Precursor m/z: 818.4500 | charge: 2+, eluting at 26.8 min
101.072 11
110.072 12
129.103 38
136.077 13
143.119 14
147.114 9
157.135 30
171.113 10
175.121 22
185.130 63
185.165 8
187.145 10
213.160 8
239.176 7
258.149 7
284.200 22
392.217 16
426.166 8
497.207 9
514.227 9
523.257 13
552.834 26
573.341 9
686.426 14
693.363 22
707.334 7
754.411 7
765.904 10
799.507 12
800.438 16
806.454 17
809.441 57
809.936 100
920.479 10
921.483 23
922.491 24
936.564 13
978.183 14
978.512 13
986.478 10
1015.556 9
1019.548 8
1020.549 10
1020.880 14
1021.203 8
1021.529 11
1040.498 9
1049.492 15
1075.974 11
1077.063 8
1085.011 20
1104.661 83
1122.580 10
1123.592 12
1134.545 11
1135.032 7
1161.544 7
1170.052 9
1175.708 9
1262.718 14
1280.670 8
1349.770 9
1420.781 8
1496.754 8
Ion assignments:
y1 +R 175.12
y5 573.34
y6 +L 686.43
y7 +L 799.51
y8 +H 936.56
y10 +PA 1104.66
y10 2+ 552.83
y11 +A 1175.71
y12 +S 1262.72
y13 +S 1349.77
y14 +A 1420.78
y15 2+ +S 754.41
b6-H2O 514.23
a1 101.07
parent-H2O 2+ 809.44
parent-NH3 2+ 809.94
internal LAV 284.20
imm H 110.07
Leading candidate: QSASSAPAHLLAVIDR, secure
Calculated monoisotopic mass: 1634.8740 Da | Matched intensity: 41% | From protein: 2-iminoacetate synthase (DEACI_0836, A0A8S0WLT5) | Species: Acididesulfobacillus acetoxydans | Neutral mass: 1634.885 Da | Residues whose order the peaks leave open: P7-A8, A12-D15

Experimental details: The sample was obtained from Acididesulfobacillus acetoxydans. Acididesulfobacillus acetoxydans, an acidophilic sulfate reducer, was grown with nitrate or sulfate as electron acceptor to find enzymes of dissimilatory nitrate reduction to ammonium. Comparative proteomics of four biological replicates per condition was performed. Cleaved with trypsin. The spectra come from Orbitrap Exploris 480, and fragmentation was by HCD.